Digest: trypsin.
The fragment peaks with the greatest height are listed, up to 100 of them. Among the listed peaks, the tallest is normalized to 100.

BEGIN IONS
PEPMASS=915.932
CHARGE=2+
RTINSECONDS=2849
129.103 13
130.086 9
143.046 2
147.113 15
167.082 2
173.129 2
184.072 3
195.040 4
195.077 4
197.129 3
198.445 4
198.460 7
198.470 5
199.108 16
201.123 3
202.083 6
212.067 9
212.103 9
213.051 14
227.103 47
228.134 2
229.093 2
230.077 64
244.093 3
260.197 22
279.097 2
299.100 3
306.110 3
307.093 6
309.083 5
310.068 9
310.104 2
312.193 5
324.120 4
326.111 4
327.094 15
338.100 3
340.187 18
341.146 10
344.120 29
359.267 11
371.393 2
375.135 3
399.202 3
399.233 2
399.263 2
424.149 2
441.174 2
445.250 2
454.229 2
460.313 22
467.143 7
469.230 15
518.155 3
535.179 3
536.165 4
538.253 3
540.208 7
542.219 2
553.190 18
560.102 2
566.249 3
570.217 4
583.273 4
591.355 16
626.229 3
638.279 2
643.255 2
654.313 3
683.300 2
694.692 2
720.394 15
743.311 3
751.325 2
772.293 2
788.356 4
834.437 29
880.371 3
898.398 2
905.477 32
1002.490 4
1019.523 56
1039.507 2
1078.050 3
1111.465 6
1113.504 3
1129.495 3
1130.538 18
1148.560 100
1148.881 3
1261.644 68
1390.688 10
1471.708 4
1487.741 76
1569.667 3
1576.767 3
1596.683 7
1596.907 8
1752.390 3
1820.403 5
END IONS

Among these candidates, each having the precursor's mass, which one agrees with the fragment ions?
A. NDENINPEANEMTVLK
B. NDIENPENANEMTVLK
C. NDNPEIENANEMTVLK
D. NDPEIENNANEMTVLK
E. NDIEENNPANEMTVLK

Final answer: C, NDNPEIENANEMTVLK. b and y ions matched: 10 for A, 13 for B, 19 for C, 11 for D and 10 for E.

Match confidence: confident
Labelled peaks: 129.103 -> y1-H2O | 130.086 -> y1-NH3 | 147.113 -> y1 | 173.129 -> internal TV-CO | 199.108 -> internal PE-CO | 201.123 -> internal TV | 202.083 -> a2 | 212.067 -> b2-H2O | 212.103 -> internal NP | 213.051 -> b2-NH3 | 227.103 -> internal PE | 230.077 -> b2 | 244.093 -> internal EN | 260.197 -> y2 | 326.111 -> b3-H2O | 327.094 -> b3-NH3 | 340.187 -> internal PEI | 341.146 -> internal NPE | 344.120 -> b3 | 359.267 -> y3 | 375.135 -> internal NEM | 424.149 -> b4-NH3 | 441.174 -> b4 | 445.250 -> internal MTVL | 454.229 -> internal NPEI | 460.313 -> y4 | 469.230 -> internal PEIE | 542.219 -> a5 | 553.190 -> b5-NH3 | 570.217 -> b5 | 583.273 -> internal PEIEN | 591.355 -> y5 | 654.313 -> internal PEIENA | 683.300 -> b6 | 720.394 -> y6 | 834.437 -> y7 | 905.477 -> y8 | 1002.490 -> y9-NH3 | 1019.523 -> y9 | 1111.465 -> b10 | 1148.560 -> y10 | 1261.644 -> y11 | 1390.688 -> y12 | 1487.741 -> y13